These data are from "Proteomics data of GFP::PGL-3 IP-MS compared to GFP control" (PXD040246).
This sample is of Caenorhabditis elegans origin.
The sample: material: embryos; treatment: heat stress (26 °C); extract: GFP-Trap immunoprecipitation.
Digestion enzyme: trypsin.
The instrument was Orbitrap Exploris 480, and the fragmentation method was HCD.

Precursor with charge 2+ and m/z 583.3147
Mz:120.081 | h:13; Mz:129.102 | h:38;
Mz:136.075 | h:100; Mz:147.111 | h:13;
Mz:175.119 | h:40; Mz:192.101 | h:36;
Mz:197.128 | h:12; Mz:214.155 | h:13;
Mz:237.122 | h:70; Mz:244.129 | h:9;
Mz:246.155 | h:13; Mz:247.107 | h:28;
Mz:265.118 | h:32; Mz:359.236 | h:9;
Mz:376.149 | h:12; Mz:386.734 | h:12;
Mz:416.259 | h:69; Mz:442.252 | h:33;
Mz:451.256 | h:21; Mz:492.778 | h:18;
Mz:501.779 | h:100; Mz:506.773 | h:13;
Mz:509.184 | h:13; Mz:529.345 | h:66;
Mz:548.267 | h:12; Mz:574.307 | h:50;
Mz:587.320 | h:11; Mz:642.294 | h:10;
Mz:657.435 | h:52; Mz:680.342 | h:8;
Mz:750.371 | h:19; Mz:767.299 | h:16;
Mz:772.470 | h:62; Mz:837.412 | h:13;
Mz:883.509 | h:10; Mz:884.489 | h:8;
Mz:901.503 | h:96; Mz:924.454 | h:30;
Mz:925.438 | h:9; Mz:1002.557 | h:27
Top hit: YTEDKLGLAR
Certainty: 99%
Other contenders: n/a
Mods: none; Elemental formula: C51H84N14O17; Intensity explained: 79%; Protein: Bifunctional glyoxylate cycle protein (icl-1, Q10663); Position in protein: 666-675; Species: Caenorhabditis elegans; Order not fixed by the main ion series: none
Annotation: {"imm Y": 136.075, "y1": 175.119, "a2": 237.122, "internal DK": 244.129, "y2": 246.155, "b2-H2O": 247.107, "b2": 265.118, "y3": 359.236, "b3-H2O": 376.149, "y7++": 386.734, "y4": 416.259, "y8-H2O++": 442.252, "y8++": 451.256, "y9-H2O++": 492.778, "y9++": 501.779, "b4": 509.184, "y5": 529.345, "p-H2O++": 574.307, "y6": 657.435, "b6": 750.371, "y7": 772.470, "y8-NH3": 884.489, "y8": 901.503, "y9": 1002.557}